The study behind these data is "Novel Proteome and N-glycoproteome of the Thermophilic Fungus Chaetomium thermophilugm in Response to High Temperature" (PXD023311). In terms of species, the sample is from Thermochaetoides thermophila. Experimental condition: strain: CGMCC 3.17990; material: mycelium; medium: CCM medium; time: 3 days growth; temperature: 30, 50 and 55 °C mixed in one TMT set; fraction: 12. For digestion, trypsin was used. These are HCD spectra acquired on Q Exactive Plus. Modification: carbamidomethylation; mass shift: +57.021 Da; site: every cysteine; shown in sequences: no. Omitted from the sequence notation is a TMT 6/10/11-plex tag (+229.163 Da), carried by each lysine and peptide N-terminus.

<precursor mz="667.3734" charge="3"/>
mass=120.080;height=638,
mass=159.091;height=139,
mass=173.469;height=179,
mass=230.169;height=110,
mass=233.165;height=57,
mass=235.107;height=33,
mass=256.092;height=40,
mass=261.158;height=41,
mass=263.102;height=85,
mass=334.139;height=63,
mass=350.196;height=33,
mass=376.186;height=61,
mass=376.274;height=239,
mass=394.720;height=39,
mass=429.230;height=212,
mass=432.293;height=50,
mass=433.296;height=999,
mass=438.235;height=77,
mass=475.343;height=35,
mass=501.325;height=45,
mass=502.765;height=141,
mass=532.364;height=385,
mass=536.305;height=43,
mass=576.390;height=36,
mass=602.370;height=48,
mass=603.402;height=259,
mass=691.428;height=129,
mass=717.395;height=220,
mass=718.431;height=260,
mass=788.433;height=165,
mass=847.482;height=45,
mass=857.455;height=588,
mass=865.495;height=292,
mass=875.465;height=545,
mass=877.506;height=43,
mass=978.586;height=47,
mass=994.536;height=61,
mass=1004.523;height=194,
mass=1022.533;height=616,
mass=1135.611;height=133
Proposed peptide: LSATDASFIFDAVGK (99%)
Modifications: only the fixed ones
Elemental formula: C86[13C]8H148N18[15N]2O27
Error: -2.4 ppm
From protein: Pumilio domain-containing protein (CTHT_0002090, G0RZ87)
Position in protein: 727-741
Organism: Chaetomium thermophilum
Order not fixed by the main ion series: L1-A3
Matched peaks: 376.274: y1, 433.296: y2, 532.364: y3, 603.402: y4, 718.431: y5, 865.495: y6, 978.586: y7, 501.325: b3, 602.370: b4, 717.395: b5, 788.433: b6, 875.465: b7, 1022.533: b8, 1135.611: b9, 847.482: y6-H2O, 857.455: b7-H2O, 1004.523: b8-H2O, 994.536: a8, 233.165: int FI-CO, 235.107: int SF, 261.158: int FI, 263.102: int FD, 334.139: int FDA, 376.186: int IFD, 120.080: Imm-F, 230.169: cleaved tag